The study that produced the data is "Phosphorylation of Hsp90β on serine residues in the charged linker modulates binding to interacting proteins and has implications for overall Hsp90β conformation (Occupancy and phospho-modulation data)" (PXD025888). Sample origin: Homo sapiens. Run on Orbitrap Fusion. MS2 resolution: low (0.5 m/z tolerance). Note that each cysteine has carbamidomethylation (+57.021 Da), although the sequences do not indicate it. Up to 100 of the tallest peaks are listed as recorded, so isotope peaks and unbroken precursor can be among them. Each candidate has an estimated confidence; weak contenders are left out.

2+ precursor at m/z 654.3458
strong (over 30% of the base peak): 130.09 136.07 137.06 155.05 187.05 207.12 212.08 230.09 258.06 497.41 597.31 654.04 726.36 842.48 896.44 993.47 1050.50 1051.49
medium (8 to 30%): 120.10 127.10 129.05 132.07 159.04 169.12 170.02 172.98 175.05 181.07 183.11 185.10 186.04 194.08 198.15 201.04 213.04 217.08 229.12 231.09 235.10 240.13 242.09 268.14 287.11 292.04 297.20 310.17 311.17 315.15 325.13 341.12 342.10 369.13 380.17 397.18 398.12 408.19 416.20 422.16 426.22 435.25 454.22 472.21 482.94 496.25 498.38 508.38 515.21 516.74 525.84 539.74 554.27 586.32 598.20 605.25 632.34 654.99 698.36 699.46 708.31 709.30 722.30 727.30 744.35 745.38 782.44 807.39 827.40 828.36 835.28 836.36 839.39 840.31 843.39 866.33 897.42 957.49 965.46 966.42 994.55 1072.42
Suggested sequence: AWGPGLETGQVGK[+8.0142]
Chance of being right: 99%
Could also be: n/a
Mods: a heavy SILAC label on K13
Elemental formula: C52[13C]6H90N14[15N]2O18
Calculated mass: 1306.6761 Da
Mass error: +0.7 ppm
Bond coverage: 10 of 12
Protein: Filamin-C (FLNC, Q14315)
Precursor neutral mass: 1306.677 Da
Residues whose order the peaks leave open: A1-W2, G9-Q10
Annotated peaks:
  155.05 y1+
  212.08 y2+
  311.17 y3+
  496.25 y5+
  597.31 y6+
  726.36 y7+
  839.39 y8+
  896.44 y9+
  993.47 y10+
  497.41 y10++
  1050.50 y11+
  525.84 y11++
  258.06 b2+
  315.15 b3+
  137.06 y1-H2O+
  194.08 y2-H2O+
  422.16 y4-NH3+
  708.31 y7-H2O+
  240.13 b2-H2O+
  230.09 a2+
  287.11 a3+
  159.04 imm. W
  598.20 y6+ isotope
  727.30 y7+ isotope
  840.31 y8+ isotope
  897.42 y9+ isotope
  994.55 y10+ isotope
  1051.49 y11+ isotope